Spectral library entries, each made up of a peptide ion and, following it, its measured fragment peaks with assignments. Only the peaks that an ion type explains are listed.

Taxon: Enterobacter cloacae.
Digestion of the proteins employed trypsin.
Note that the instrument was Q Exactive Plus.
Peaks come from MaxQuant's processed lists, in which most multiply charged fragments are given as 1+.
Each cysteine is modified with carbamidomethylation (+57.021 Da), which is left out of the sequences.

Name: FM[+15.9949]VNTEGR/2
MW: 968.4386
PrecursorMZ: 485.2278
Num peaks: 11
120.081 36 Imm-F
175.119 11 y1
231.113 10 b2-CH4SO
232.141 13 y2
295.112 25 b2
462.232 9 y4
576.275 41 y5
658.320 5 y6-NH3
675.344 100 y6
758.381 13 y7-CH4SO
822.383 9 y7
Reliability: secure

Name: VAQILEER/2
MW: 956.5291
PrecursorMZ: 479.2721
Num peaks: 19
72.082 93 Imm-V
84.045 19 Imm-E-H2O
86.097 100 Imm-L/I
101.072 51 Imm-Q
102.056 10 Imm-E
143.118 46 a2
158.093 7 y1-NH3
171.113 36 b2
175.119 38 y1
200.103 17 internal AQ
299.172 29 b3
304.162 33 y2
433.205 24 y3
546.289 76 y4
659.374 69 y5
769.421 55 y6-H2O
770.408 22 y6-NH3
787.434 44 y6
858.466 42 y7
Reliability: secure

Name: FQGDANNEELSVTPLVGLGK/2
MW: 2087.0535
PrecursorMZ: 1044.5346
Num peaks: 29
147.112 4 y1
183.149 4 internal PL-CO
186.088 4 internal QG
186.124 3 y2-H2O
204.135 15 y2
211.144 4 internal PL
259.109 5 b2-NH3
276.135 16 b2
301.114 4 internal QGD
310.213 4 internal PLV
317.220 8 y3
333.158 4 b3
374.241 67 y4
448.185 6 b4
473.310 22 y5
616.241 6 b6-NH3
633.268 4 b6
683.447 100 y7
730.281 11 b7-NH3
784.494 55 y8
859.330 10 b8-NH3
883.563 18 y9
970.597 54 y10
988.375 6 b9-NH3
1083.679 28 y11
1212.724 37 y12
1341.766 15 y13
1455.805 17 y14
1569.850 12 y15
Reliability: secure

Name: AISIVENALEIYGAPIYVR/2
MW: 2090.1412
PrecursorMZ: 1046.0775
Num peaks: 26
157.134 8 a2
173.129 7 internal IS-CO
175.120 22 y1
185.129 11 b2
201.124 8 internal IS
244.093 10 internal EN
254.150 19 b3-H2O
272.161 20 b3
367.235 22 b4-H2O
385.245 10 b4
437.253 15 y3
647.390 69 y5
710.377 9 b7-NH3
718.431 19 y6
775.449 68 y7
781.416 12 b8-NH3
798.439 18 b8
938.512 100 y8
1023.542 6 b10-NH3
1051.597 61 y9
1180.640 85 y10
1293.725 73 y11
1364.763 34 y12
1478.802 48 y13
1607.848 66 y14
1706.916 40 y15
Reliability: secure